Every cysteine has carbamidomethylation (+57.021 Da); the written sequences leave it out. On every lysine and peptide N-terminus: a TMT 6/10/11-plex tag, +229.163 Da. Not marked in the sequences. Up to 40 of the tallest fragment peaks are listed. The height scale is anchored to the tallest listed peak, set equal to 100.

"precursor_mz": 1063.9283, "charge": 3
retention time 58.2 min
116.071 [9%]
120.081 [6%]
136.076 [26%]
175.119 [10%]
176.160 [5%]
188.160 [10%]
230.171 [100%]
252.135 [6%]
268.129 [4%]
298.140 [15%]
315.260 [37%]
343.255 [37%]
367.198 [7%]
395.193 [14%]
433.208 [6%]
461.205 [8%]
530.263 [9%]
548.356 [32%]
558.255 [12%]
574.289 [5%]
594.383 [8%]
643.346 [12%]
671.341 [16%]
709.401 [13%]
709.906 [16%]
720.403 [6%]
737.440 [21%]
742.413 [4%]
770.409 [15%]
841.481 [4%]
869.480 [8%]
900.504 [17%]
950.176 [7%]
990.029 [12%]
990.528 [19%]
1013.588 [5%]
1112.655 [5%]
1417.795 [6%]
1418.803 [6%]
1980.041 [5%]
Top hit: LPPGE[+14.0157]YIVVPSTFEPNKEGDFLLR (weak)
Peak assignments: y1 175.119, y4 548.356, y6 720.403, y10 1417.795, y10²⁺ 709.401, y15²⁺ 990.029, b1 343.255, b4 594.383, b5 737.440, b6 900.504, b7 1013.588, b8 1112.655, a1 315.260, PPG internal 252.135, PGE[+14.0157] internal 298.140, PPGE[+14.0157] internal 395.193, PSTF internal 433.208, PGE[+14.0157]Y internal 461.205, PPGE[+14.0157]Y internal 558.255, PGE[+14.0157]YI internal 574.289, PPGE[+14.0157]YI internal 671.341, F immonium 120.081, Y immonium 136.076, intact tag 230.171, y10²⁺ isotope 709.906, y15²⁺ isotope 990.528, y10 isotope 1418.803

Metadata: Species sampled: Mus musculus. Sample details: strain: C57BL/6 background; material: tibialis anterior muscle; health: mixed: healthy and Duchenne muscular dystrophy models; time: 16 weeks of age; multiplexed genotypes: wild type, mdx, mdx52 (3 mice each); fraction: IEF fraction 66. The peptides come from proteins digested with trypsin. Spectra were recorded on Q Exactive using HCD fragmentation.